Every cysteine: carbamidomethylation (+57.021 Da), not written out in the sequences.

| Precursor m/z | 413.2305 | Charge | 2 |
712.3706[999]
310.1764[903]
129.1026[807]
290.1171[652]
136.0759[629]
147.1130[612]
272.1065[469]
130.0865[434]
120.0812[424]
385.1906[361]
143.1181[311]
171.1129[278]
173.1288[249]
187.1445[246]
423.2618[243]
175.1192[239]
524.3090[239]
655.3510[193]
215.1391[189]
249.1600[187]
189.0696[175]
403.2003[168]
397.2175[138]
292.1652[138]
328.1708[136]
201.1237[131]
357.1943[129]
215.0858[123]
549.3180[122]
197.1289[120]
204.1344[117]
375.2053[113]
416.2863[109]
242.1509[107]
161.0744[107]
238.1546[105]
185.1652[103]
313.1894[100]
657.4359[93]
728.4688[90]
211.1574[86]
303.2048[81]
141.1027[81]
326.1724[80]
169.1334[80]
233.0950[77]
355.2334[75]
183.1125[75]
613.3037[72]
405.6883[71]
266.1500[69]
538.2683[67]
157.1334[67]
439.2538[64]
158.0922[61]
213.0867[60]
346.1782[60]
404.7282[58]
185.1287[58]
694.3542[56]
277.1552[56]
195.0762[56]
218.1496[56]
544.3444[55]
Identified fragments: 147.1130 y1, 310.1764 y2, 423.2618 y3, 524.3090 y4, 655.3510 y5, 712.3706 y6, 171.1129 b2, 403.2003 b4, 129.1026 y1-H2O, 130.0865 y1-NH3, 292.1652 y2-H2O, 694.3542 y6-H2O, 385.1906 b4-H2O, 143.1181 a2, 375.2053 a4, 161.0744 int(GM-CO), 187.1445 int(TL-CO), 189.0696 int(GM), 197.1289 int(TL-H2O), 215.0858 int(MT-H2O), 215.1391 int(TL), 233.0950 int(MT), 249.1600 int(LY-CO), 272.1065 int(GMT-H2O), 277.1552 int(LY), 290.1171 int(GMT), 328.1708 int(MTL-H2O), 346.1782 int(MTL), 136.0759 Y immonium
Peptide: IGMTLYK (prob. 0.99)
PTMs: none
Bonds covered: 6 of 6
Measured neutral mass: 824.446 Da

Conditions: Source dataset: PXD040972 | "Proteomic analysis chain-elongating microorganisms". Recorded for this sample: organism: Clostridium kluyveri-dominated enrichment culture; material: cell pellet; medium: mineral medium. Digestion of the proteins employed trypsin. Which instrument and fragmentation? Q Exactive and HCD.